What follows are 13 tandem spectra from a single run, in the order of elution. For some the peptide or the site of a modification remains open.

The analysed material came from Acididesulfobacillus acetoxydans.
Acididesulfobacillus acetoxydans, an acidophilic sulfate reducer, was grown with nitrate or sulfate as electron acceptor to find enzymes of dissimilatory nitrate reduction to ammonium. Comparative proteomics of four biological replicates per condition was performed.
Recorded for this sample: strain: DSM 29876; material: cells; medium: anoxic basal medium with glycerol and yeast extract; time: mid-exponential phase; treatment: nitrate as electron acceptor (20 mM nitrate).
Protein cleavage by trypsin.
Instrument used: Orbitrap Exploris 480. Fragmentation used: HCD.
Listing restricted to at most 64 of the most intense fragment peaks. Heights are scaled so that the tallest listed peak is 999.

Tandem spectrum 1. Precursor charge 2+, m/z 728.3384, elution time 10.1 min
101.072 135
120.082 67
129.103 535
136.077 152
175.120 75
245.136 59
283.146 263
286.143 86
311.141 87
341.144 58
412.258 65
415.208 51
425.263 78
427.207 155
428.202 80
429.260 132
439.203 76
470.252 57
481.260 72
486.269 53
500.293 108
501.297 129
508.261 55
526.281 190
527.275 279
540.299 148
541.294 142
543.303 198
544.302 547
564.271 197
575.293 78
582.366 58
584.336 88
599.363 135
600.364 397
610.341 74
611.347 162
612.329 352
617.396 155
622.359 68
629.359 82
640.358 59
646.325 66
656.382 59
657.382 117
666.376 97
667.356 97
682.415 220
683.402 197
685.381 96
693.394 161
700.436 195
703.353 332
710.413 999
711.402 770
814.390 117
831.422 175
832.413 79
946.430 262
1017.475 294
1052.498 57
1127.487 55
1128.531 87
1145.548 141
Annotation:
ion	m/z
immonium Q	101.072
immonium F	120.082
immonium Y	136.077
y1	175.120
a2	283.146
b2	311.141
b3	439.203
y12-H2O++	564.271
y6	575.293
y7	646.325
y8	703.353
y9-NH3	814.390
y9	831.422
y10	946.430
y11	1017.475
y12-NH3	1128.531
y12	1145.548
Hits:
1. YFQADQGANSGAAR | very strong, 99%
Chemical formula: C61H90N20O22 | Monoisotopic mass: 1454.6539 Da | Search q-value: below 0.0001 | Protein: histidine kinase (DEACI_0918, A0A8S0XAR2) | Protein positions: 473-486 | Precursor neutral mass: 1454.662 Da

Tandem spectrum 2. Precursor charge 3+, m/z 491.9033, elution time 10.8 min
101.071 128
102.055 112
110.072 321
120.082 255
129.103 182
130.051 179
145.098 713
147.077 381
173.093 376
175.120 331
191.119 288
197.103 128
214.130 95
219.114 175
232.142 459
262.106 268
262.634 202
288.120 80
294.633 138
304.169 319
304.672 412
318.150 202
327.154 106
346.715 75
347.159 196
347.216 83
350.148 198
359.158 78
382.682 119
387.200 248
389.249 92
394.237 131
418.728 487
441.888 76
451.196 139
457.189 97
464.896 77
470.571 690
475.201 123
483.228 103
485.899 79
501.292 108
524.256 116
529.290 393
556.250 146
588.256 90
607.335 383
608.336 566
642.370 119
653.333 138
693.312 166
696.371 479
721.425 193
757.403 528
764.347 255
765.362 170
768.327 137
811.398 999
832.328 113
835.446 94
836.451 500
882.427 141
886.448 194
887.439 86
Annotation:
ion	m/z
immonium E	102.055
immonium H	110.072
immonium F	120.082
y1	175.120
b2-NH3	197.103
b2	214.130
y4-CH4SO++	262.634
y4++	294.633
y5-CH4SO++	327.154
y5-H2O++	350.148
y5++	359.158
y3-CH4SO	387.200
y3	451.196
prec-CH4SO+++	470.571
prec-H2O+++	485.899
a5	501.292
y4-CH4SO	524.256
b5	529.290
y4	588.256
b6	642.370
b7	757.403
y6-CH4SO	768.327
y6	832.328
b8	886.448
Hits:
1. GRPFALDEHM[Oxidation]ER | very strong, 99%
Chemical formula: C62H96N20O20S | Monoisotopic mass: 1472.6830 Da | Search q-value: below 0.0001 | Protein: D-alanine aminotransferase (DEACI_1381, A0A8S0VWN3) | Protein positions: 41-52 | Precursor neutral mass: 1472.688 Da

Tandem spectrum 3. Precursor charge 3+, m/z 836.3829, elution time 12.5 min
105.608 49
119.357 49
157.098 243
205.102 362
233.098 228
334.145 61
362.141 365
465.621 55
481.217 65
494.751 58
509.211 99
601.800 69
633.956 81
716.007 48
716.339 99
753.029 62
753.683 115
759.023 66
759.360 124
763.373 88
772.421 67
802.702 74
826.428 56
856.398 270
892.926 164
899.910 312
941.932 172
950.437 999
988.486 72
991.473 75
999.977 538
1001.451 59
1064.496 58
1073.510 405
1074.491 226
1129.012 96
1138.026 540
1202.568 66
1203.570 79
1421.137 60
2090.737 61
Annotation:
ion	m/z
a2	205.102
b2	233.098
a3	334.145
b3	362.141
a4	481.217
y9++	494.751
b4	509.211
y11++	601.800
y20+++	716.007
y20+++ iso1	716.339
y21+++	759.023
y21+++ iso1	759.360
y14++	763.373
y22+++	802.702
y16++	856.398
y17++	899.910
y18-NH3++	941.932
y18++	950.437
y9	988.486
y19-NH3++	991.473
y19++	999.977
y20-H2O++	1064.496
y20++	1073.510
y21-H2O++	1129.012
y21++	1138.026
y22++	1203.570
Hits:
1. TMEFVTSGEHADVDRKGGRGNED | strong, 90%
Chemical formula: C101H159N33O40S | Monoisotopic mass: 2506.1143 Da | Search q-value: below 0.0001 | Protein: Aerobic-type carbon monoxide dehydrogenase, middle subunit CoxM/CutM-like protein (DEACI_0283, A0A8S0X176) | Protein positions: 271-293 | Precursor neutral mass: 2506.127 Da

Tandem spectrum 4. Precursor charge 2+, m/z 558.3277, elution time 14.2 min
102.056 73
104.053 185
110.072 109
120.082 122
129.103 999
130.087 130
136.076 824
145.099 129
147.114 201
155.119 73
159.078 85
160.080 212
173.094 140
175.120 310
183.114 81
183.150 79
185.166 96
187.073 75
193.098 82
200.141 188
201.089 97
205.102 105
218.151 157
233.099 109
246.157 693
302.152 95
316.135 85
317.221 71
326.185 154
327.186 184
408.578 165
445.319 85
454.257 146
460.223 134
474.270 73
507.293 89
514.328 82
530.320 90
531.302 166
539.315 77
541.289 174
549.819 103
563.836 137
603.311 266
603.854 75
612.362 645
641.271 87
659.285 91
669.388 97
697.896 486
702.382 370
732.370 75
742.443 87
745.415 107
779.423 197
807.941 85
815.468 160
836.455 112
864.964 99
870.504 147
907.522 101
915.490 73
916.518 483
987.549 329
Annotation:
ion	m/z
immonium E	102.056
y1	175.120
b2-NH3	183.114
b2	200.141
y2	246.157
y4	474.270
prec-NH3++	549.819
y5	603.311
y6	702.382
y7	815.468
b8	870.504
y8	916.518
y9	987.549
Hits:
1. KATLVEIDAR | very strong, 99%
Chemical formula: C48H86N14O16 | Monoisotopic mass: 1114.6346 Da | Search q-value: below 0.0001 | Protein: Polyamine aminopropyltransferase (speE, A0A8S0W6K7) | Protein positions: 101-110 | Precursor neutral mass: 1114.641 Da

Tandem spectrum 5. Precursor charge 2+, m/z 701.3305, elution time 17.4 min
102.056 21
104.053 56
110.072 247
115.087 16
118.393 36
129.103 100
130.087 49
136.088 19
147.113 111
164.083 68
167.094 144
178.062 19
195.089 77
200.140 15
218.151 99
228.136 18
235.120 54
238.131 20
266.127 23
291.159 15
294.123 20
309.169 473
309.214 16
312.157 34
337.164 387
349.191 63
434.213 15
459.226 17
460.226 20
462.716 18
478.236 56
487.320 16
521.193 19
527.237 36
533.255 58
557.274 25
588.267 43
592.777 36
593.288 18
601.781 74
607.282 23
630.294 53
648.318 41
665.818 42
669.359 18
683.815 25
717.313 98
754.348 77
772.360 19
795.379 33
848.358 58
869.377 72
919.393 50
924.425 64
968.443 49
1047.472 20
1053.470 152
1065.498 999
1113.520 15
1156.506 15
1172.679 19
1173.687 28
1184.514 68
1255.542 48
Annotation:
ion	m/z
immonium E	102.056
immonium M	104.053
immonium H	110.072
a2	115.087
y1-H2O	129.103
y1-NH3	130.087
y1	147.113
internal GH-CO	167.094
internal GH	195.089
y2-H2O	200.140
y2	218.151
internal HP	235.120
internal AGH	266.127
a4	309.169
internal PVD	312.157
b4	337.164
y3	349.191
b5	434.213
internal PVDF	459.226
y4-H2O	460.226
b9++	462.716
y4	478.236
internal DFEE	521.193
b10++	527.237
y9++	533.255
internal PVDFE	588.267
y10-H2O++	592.777
y10++	601.781
y5	607.282
y11++	630.294
b7	648.318
y12++	665.818
internal PVDFEE	717.313
y6	754.348
b8	795.379
y7	869.377
b9	924.425
y8	968.443
b10	1053.470
y9	1065.498
b11	1184.514
b12	1255.542
Hits:
1. AAGHPVDFEEMAK | very strong, 99%
Chemical formula: C61H92N16O20S | Monoisotopic mass: 1400.6395 Da | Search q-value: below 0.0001 | Protein: Global transcriptional regulator CodY (codY, A0A8S0XCK3) | Protein positions: 18-30 | Precursor neutral mass: 1400.646 Da

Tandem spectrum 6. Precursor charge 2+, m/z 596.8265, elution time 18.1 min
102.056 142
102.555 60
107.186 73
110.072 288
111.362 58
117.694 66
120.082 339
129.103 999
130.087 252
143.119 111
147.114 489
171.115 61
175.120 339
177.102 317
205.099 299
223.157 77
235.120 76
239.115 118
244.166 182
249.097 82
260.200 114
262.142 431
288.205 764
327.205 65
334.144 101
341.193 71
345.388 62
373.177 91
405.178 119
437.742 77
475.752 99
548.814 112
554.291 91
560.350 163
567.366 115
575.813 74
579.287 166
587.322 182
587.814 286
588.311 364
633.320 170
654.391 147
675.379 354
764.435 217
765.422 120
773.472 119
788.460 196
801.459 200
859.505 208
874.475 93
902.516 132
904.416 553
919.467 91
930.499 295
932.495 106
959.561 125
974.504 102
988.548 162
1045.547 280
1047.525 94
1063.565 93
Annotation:
ion	m/z
immonium E	102.056
immonium F	120.082
y1-H2O	129.103
y1-NH3	130.087
y1	147.114
a2	177.102
b2	205.099
b3	334.144
internal LDSG	373.177
b4	405.178
y5	560.350
prec-H2O++	587.814
prec-NH3++	588.311
y6	675.379
y7	788.460
y8	859.505
y9	988.548
Hits:
1. GFEALDSGLRK | very strong, 99%
Chemical formula: C52H85N15O17 | Monoisotopic mass: 1191.6248 Da | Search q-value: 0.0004 | Protein: Glycine--tRNA ligase beta subunit (glyS, A0A8S0VYY1) | Protein positions: 511-521 | Precursor neutral mass: 1191.638 Da

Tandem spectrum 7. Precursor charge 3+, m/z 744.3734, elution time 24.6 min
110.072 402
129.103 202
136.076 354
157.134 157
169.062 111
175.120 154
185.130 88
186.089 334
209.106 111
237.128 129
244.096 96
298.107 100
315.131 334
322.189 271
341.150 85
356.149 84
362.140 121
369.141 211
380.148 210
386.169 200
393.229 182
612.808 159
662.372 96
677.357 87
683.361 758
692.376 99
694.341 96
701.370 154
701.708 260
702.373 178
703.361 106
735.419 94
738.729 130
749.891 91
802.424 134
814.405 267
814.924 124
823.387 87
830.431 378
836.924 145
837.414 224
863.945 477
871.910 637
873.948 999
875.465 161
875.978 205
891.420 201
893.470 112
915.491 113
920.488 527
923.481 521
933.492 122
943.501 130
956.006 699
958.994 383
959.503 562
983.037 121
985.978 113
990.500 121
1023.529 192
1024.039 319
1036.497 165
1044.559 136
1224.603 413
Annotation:
ion	m/z
y1-H2O	129.103
b2-NH3	169.062
b2	186.089
b3-NH3	298.107
b3	315.131
b4-NH3	369.141
b4	386.169
y5	662.372
y15++	830.431
y16++	873.948
y17++	923.481
y18++	958.994
y18++ iso1	959.503
y19++	1023.529
y19++ iso1	1024.039
y9	1044.559
Hits:
1. ANEAVSGLSSRDPLGDIDRMK | strong, 90%
Chemical formula: C91H155N29O34S | Monoisotopic mass: 2230.1012 Da | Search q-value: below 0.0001 | Protein: PspA/IM30 family (DEACI_2451, A0A8S0WGD1) | Protein positions: 166-186 | Precursor neutral mass: 2230.098 Da

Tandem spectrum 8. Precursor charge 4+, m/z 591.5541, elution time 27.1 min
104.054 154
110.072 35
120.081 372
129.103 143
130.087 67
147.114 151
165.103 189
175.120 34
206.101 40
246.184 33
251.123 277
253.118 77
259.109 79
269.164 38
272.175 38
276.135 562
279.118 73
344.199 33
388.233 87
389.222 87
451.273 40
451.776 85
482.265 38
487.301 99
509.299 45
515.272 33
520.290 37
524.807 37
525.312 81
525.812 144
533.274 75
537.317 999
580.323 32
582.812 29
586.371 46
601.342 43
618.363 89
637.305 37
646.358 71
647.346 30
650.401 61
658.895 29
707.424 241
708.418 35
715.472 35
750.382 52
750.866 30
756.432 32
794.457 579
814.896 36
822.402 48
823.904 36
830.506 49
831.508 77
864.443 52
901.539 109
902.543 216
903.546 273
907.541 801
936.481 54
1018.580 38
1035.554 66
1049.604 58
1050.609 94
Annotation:
ion	m/z
immonium M	104.054
immonium H	110.072
y1	175.120
y4	388.233
y5	487.301
y6	586.371
Hits:
1. MVNIAMHGHNPVLSEM[Oxidation]VVAAAR | very weak, 20%
2. M[Oxidation]VNIAMHGHNPVLSEMVVAAAR | very weak, 20%
3. MVNIAM[Oxidation]HGHNPVLSEMVVAAAR | very weak, 20%
The fragments leave the site open.
Precursor neutral mass: 2362.187 Da
Probably mixed in: FQLSGIPPAPR (2+), giving b2 276.135, b5 533.274, y5 537.317, b6 646.358, y6 650.401, y7 707.424, y8 794.457, y9 907.541

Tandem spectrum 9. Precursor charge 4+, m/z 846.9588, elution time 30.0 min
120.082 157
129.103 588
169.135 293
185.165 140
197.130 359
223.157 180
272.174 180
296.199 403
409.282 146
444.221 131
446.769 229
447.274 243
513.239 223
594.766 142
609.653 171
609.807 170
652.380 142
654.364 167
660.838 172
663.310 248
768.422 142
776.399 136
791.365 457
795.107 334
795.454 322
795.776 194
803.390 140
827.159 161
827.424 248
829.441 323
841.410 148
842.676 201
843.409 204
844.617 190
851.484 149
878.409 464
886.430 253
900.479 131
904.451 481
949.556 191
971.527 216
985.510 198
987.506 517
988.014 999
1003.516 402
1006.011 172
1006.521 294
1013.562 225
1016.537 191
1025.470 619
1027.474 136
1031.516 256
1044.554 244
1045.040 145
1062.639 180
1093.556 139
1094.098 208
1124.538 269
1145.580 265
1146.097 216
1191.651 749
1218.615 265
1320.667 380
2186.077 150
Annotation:
ion	m/z
immonium F	120.082
y2	272.174
internal VPV	296.199
internal IVPV	409.282
b4-H2O	444.221
y8++	513.239
internal PQKKGD	654.364
y11++	660.838
y5	663.310
y27++++	768.422
b7	791.365
y7	878.409
b8-H2O	886.430
b8	904.451
b9-H2O	985.510
y17++	987.506
y17++ iso1	988.014
b9	1003.516
y8	1025.470
y9	1124.538
y21++	1191.651
y11	1320.667
Hits:
1. EGKFAEEIVPVVIPQKKGDPVVFSQDEFPR | strong, 90%
Chemical formula: C156H242N38O46 | Monoisotopic mass: 3383.7765 Da | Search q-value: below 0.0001 | Protein: Acetyl-CoA acetyltransferase (DEACI_1120, A0A8S0XVR6) | Protein positions: 192-221 | Precursor neutral mass: 3383.806 Da

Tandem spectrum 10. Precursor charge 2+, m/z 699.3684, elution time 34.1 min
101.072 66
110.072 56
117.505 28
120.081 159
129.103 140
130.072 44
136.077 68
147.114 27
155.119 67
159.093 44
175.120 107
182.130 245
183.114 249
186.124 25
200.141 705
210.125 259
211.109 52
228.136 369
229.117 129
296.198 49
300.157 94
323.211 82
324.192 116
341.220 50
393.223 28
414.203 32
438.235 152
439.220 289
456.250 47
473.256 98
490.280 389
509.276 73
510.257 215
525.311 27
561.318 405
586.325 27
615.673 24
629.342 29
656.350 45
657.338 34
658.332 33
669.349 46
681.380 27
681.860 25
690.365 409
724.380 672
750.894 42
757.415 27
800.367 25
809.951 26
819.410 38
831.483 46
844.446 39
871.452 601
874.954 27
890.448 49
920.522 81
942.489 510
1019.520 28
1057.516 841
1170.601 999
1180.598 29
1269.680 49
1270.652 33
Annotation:
ion	m/z
a1	101.072
immonium F	120.081
immonium Y	136.077
y1	175.120
a2	200.141
b2-H2O	210.125
b2-NH3	211.109
b2	228.136
internal ID	229.117
internal IDA	300.157
b3-H2O	323.211
b3-NH3	324.192
b3	341.220
y3	393.223
b4-H2O	438.235
b4-NH3	439.220
b4	456.250
y4-NH3	473.256
y4	490.280
b5-H2O	509.276
b5-NH3	510.257
y5	561.318
b6-H2O	656.350
prec-H2O++	690.365
y6	724.380
b7-H2O	819.410
y7	871.452
b8-H2O	890.448
y8	942.489
y9	1057.516
y10	1170.601
y11	1269.680
Hits:
1. QVIDAFYAPFAR | very strong, 99%
Chemical formula: C67H96N16O17 | Monoisotopic mass: 1396.7139 Da | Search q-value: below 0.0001 | Protein: DNA topoisomerase 1 (topA, A0A8S0X0G0) | Protein positions: 548-559 | Precursor neutral mass: 1396.722 Da

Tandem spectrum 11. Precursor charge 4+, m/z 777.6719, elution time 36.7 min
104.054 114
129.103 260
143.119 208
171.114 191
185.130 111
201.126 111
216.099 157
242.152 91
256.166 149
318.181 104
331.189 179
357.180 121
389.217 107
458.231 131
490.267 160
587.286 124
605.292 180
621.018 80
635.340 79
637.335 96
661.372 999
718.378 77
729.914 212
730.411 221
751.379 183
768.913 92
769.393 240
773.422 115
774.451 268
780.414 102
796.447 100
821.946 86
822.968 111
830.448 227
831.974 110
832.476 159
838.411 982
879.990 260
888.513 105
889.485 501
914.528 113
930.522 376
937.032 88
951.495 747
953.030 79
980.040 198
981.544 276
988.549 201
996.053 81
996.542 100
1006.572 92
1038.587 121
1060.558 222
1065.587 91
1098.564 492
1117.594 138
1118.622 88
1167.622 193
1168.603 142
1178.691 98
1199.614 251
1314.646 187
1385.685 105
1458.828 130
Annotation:
ion	m/z
immonium M	104.054
b2	216.099
y5++	331.189
y5	661.372
prec-NH3++++	773.422
y6	774.451
y7	889.485
b17++	930.522
y8	988.549
b18++	996.053
b19++	1060.558
b10	1065.587
y9	1117.594
b21++	1167.622
b11	1178.691
Hits:
1. SQSVKPPELVIKPVQNDMEVDIPEFLR | strong, 90%
Chemical formula: C139H227N35O43S | Monoisotopic mass: 3106.6373 Da | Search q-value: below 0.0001 | Protein: Cell division protein FtsZ (ftsZ, A0A8S0WHS3) | Protein positions: 320-346 | Precursor neutral mass: 3106.658 Da
Probably mixed in: GLADTFISNFTAGGGK (2+), giving b2 171.114, b3 242.152, y4 318.181, b4 357.180, y5 389.217, b5 458.231, y6 490.267, y7 637.335, b7 718.378, y8 751.379, y9 838.411, y10 951.495, y11 1098.564, y12 1199.614, y13 1314.646, y14 1385.685

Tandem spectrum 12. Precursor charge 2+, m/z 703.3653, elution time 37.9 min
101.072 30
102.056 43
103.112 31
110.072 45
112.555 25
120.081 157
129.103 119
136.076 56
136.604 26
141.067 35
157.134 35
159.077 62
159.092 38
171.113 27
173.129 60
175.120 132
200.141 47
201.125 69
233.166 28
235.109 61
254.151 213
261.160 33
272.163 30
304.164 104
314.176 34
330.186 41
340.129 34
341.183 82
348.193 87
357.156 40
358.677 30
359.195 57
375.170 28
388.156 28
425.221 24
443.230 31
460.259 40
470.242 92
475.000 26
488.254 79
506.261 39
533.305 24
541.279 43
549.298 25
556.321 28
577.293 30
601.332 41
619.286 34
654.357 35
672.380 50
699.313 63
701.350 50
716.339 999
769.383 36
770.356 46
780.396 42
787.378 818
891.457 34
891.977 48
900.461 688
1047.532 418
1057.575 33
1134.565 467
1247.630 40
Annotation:
ion	m/z
immonium E	102.056
immonium F	120.081
b2-H2O	141.067
b2	159.077
immonium W	159.092
internal LS-CO	173.129
y1	175.120
internal LS	201.125
internal FL-CO	233.166
internal SF	235.109
b3-H2O	254.151
internal FL	261.160
b3	272.163
y2	304.164
internal LSF-H2O	330.186
b4-H2O	341.183
internal LSF	348.193
b4	359.195
b5-H2O	488.254
b5	506.261
b6-H2O	601.332
y4	619.286
b7-H2O	672.380
y5-NH3	699.313
y5	716.339
y6-NH3	770.356
y6	787.378
y7	900.461
y8	1047.532
y9	1134.565
Hits:
1. GTLSFLAPWEER | very strong, 99%
Chemical formula: C65H96N16O19 | Monoisotopic mass: 1404.7038 Da | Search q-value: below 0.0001 | Precursor neutral mass: 1404.716 Da

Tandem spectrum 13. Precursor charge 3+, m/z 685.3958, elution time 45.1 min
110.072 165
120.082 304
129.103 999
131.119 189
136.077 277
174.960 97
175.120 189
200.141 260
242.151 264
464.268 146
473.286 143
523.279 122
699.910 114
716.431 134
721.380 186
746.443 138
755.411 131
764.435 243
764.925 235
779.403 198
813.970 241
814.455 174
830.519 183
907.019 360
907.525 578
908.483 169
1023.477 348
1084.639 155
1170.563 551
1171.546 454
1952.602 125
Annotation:
ion	m/z
y1	175.120
b2	242.151
y4	473.286
y12++	699.910
y13++	764.435
y14++	813.970
y16++	907.019
y16++ iso1	907.525
Hits:
1. LQSVVENSLEQIIKGLQR | strong, 90%
Chemical formula: C89H156N26O29 | Monoisotopic mass: 2053.1532 Da | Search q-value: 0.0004 | Protein: Penicillin binding protein transpeptidase domain (DEACI_0057, A0A8S0Y1E3) | Protein positions: 269-286 | Precursor neutral mass: 2053.166 Da